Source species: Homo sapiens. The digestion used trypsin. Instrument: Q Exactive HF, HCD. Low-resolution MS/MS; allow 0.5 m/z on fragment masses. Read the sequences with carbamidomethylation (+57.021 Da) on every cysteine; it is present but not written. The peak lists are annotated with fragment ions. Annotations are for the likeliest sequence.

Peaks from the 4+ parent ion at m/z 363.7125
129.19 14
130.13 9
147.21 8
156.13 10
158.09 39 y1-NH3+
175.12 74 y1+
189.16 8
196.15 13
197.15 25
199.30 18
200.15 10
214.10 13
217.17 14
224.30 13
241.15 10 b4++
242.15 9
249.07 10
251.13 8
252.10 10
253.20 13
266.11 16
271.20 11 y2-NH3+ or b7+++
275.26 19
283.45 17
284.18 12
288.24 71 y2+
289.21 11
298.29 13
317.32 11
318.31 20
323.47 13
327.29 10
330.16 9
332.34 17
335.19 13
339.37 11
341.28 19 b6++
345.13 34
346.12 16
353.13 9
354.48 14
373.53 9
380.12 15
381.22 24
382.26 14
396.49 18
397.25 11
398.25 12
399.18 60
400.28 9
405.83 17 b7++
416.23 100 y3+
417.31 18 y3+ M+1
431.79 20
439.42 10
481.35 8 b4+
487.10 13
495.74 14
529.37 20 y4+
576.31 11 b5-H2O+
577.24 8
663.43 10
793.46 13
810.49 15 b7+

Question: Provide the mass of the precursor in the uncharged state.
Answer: In daltons, 1450.821, from (m/z − 1.00728) × 4.

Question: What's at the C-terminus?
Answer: Arginine (R).

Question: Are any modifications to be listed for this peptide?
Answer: No, none to report.

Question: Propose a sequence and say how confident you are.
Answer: KNHTLSELLQLR, 99%

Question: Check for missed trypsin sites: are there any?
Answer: 1 left uncut: after K1.

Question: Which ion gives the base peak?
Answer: Ion: y3+. m/z: 416.23. Corresponds to the last 3 residues (QLR), charge 1+.

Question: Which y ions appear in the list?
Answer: y1, y2, y3 and y4.